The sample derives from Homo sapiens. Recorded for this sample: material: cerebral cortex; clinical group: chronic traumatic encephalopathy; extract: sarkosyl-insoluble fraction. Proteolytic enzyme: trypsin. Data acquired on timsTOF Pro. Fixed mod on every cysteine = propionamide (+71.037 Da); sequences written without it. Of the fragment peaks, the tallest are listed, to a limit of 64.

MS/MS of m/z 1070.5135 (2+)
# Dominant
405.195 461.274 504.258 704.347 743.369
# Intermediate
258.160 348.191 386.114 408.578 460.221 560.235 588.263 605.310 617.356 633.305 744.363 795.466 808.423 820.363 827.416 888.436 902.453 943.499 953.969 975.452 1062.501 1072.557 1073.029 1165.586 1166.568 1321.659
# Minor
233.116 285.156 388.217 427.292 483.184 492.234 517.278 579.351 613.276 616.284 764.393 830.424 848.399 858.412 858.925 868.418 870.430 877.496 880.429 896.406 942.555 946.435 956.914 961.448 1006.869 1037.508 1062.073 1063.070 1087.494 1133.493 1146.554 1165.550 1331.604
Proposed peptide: FAWVEADGVNCIM(ox)GVLSNK 99%
Chemical formula: C94H146N24O29S2; Intensity explained: 33%; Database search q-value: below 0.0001; Protein match: V-type proton ATPase subunit H (ATP6V1H, Q9UI12); Position in protein: 216-234; Species: Homo sapiens; Residues the ladder does not order: F1-A2, G8-V9, N10-C11, G14-V15, S17-K19
Marked peaks:
348.191	y3
461.274	y4
617.356	y6
764.393	y7
877.496	y8
1165.586	y10
1321.659	y12
868.418	y16²⁺
961.448	y17²⁺
405.195	b3
504.258	b4
633.305	b5
704.347	b6
975.452	b9
605.310	a5